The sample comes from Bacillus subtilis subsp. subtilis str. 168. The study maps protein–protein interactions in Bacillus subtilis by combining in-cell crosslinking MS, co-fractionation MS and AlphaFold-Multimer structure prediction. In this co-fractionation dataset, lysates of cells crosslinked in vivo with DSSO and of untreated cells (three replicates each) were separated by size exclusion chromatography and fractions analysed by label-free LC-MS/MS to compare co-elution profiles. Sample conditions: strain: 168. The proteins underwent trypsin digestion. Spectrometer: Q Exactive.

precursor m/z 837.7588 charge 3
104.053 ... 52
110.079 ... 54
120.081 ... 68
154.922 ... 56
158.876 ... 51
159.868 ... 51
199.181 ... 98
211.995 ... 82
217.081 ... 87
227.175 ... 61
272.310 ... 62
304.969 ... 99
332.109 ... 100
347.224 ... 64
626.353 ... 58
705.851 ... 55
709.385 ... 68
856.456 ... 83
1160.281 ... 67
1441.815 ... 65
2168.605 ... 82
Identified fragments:
m/z 347.22: y3 +TVK
m/z 709.39: y6 +AYQ
m/z 856.46: y7 +F
m/z 227.18: b2 +LL
m/z 626.35: b6
m/z 199.18: a2
m/z 332.11: internal SED
m/z 120.08: imm. F
ID: LLLNGDSAAADVSEDALFAYQTVK
Probability correct: 60%
Close rivals: -
Observed mass: 2510.255 Da